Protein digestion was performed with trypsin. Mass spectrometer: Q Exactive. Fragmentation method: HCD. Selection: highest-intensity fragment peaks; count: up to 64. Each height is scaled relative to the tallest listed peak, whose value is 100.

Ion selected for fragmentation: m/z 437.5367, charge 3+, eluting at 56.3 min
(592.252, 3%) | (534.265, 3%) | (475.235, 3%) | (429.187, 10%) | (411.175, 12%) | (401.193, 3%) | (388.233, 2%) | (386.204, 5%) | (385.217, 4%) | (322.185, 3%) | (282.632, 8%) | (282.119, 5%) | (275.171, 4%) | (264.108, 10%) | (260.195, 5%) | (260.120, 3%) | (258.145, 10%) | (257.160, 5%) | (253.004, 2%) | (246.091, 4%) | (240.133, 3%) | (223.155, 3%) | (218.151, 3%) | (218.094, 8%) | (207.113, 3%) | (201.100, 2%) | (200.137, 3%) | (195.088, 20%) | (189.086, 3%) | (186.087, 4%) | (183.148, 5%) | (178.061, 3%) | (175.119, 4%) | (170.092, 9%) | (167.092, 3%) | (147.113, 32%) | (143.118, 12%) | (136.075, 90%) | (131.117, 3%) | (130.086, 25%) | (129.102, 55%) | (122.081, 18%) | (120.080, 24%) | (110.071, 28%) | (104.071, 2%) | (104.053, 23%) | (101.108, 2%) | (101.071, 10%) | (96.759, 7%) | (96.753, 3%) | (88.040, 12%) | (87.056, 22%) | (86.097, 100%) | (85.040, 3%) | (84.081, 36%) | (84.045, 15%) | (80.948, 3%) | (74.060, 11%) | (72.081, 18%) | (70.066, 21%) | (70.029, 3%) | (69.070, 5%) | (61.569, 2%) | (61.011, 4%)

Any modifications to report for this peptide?
Negative.

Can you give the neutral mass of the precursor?
That works out to 1309.588 Da: (m/z − 1.00728) × 3.

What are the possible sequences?
1. GHSFYANMQQK (prob. 99%)

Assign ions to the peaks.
{"y1²⁺": 74.060, "immonium Q-NH3": 84.045, "immonium K-NH3": 84.081, "immonium N": 87.056, "immonium Q": 101.071, "immonium K": 101.108, "immonium M": 104.053, "immonium H": 110.071, "immonium F": 120.080, "y1-H2O": 129.102, "y1-NH3": 130.086, "immonium Y": 136.075, "y1": 147.113, "a2": 167.092, "internal-AN": 186.087, "b2": 195.088, "internal-NM-CO": 218.094, "internal-NM": 246.091, "y2-H2O": 257.160, "y2-NH3": 258.145, "b3-H2O": 264.108, "y2": 275.171, "b3": 282.119, "y3-H2O": 385.217, "y3-NH3": 386.204, "a4": 401.193, "b4-H2O": 411.175, "b4": 429.187, "y4": 534.265, "b5": 592.252}

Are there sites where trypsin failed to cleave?
Zero.

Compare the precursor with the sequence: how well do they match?
The theoretical value, m/z 437.5364, yields a relative error of +0.7 ppm.